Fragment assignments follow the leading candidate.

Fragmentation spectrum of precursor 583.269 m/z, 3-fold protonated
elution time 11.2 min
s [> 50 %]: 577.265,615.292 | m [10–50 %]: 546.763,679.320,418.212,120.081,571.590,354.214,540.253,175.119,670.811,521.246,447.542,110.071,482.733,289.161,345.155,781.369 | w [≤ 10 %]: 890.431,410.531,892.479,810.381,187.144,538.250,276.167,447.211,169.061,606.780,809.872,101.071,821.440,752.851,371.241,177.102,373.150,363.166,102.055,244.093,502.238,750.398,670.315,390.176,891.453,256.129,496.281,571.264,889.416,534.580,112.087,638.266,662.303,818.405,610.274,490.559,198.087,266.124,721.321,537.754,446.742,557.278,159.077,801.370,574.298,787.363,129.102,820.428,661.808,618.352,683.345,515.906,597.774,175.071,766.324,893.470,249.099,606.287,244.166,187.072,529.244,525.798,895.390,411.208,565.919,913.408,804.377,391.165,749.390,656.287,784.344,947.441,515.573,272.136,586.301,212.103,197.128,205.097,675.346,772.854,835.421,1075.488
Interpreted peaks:
y_1 +R: 175.119
y_2 +N: 289.161
y_3 +E: 418.212
y_4 +R: 574.298
y_7 +GGF: 835.421
y_8^2+ +E: 482.733
y_9^2+ +Q: 546.763
y_10^2+ +H: 615.292
y_11^2+ +Q: 679.320
y_12^2+ +F: 752.851
y_12^3+: 502.238
y_13^2+ +G: 781.369
y_13^3+: 521.246
y_14^2+ +G: 809.872
y_14^3+: 540.253
b_2 +EG: 187.072
b_3 +G: 244.093
b_4 +F: 391.165
b_6 +QH: 656.287
b_7 +Q: 784.344
y_2-NH3: 272.136
y_4-NH3: 557.278
y_7-NH3: 818.405
y_8-NH3: 947.441
y_9-NH3: 1075.488
y_9-H2O^2+: 537.754
y_9-NH3^2+: 538.250
y_10-H2O^2+: 606.287
y_10-NH3^2+: 606.780
y_11-H2O^2+: 670.315
y_11-NH3^2+: 670.811
y_13-NH3^2+: 772.854
y_14-NH3^2+: 801.370
b_2-H2O: 169.061
b_4-H2O: 373.150
b_6-H2O: 638.266
b_7-H2O: 766.324
b_13-H2O^2+: 721.321
a_1: 102.055
a_2: 159.077
a_4: 363.166
p-H2O^3+: 577.265
internal-GF-CO: 177.102
internal-GF: 205.097
internal-QH: 266.124
internal-GGFQ: 390.176
imm. Q: 101.071
imm. H: 110.071
imm. R-NH3: 112.087
imm. F: 120.081
y_14^2+ iso1: 810.381
Potential peptides:
- EGGFQHQEGGFRENR (confident)
Mods: none
Matched intensity: 71%
Bond coverage: 12 of 14
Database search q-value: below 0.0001
Species: Akkermansia muciniphila
Observed mass: 1746.785 Da
Residues whose order the peaks leave open: G9-F11

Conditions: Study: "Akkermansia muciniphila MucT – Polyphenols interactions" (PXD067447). Taxon: Akkermansia muciniphila ATCC BAA-835. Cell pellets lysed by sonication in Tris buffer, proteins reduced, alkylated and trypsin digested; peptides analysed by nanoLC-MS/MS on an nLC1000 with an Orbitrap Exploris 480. Sample details: strain: MucT (ATCC BAA-835); material: cells; medium: basal medium; treatment: vehicle control; time: 12 h. Digestion enzyme: trypsin. Precursors were fragmented using HCD; instrument: Orbitrap Exploris 480.